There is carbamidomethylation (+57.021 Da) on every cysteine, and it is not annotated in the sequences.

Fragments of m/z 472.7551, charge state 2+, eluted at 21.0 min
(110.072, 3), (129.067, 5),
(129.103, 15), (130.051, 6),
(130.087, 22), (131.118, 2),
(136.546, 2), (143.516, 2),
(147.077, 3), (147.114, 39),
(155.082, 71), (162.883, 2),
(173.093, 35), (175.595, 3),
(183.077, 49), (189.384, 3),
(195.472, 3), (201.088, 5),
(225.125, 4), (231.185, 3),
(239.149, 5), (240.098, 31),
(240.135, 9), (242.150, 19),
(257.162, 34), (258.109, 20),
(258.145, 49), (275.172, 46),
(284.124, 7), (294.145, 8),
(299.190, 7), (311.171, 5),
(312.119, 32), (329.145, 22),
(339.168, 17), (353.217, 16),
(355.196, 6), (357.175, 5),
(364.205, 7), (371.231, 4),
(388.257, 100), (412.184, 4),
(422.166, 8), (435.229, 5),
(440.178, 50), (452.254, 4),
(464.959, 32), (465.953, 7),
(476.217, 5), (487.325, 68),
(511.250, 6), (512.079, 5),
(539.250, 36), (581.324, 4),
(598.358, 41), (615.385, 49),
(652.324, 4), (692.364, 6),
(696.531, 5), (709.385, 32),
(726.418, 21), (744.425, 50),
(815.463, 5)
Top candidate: EAEQVLQK 99%
PTMs: none
Molecular formula: C40H69N11O15
Theoretical neutral mass: 943.4975 Da
Precursor mass error: -1.9 ppm
Matched intensity: 74%
Bonds covered: 7 of 7
Source protein: Non-structural maintenance of chromosomes element 1 homolog (NSMCE1, Q8WV22)
Residues: 145-152
Order taken from the database: none
Peak assignments: 129.103 (y1-18) | 130.087 (y1-17) | 147.114 (y1) | 173.093 (a2) | 183.077 (b2-18) | 201.088 (b2) | 240.098 (internal EQ-18) | 242.150 (internal LQ) | 257.162 (y2-18) | 258.109 (internal EQ) | 258.145 (y2-17) | 275.172 (y2) | 312.119 (b3-18) | 329.145 (internal AEQ) | 339.168 (internal EQV-18) | 357.175 (internal EQV) | 364.205 (y6-17(2+)) | 371.231 (y3-17) | 388.257 (y3) | 440.178 (b4-18) | 487.325 (y4) | 539.250 (b5-18) | 598.358 (y5-17) | 615.385 (y5) | 726.418 (y6-18) | 744.425 (y6) | 815.463 (y7)

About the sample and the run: Derived from Homo sapiens. Proteins were proteolysed with trypsin. Note that fragmentation was by HCD.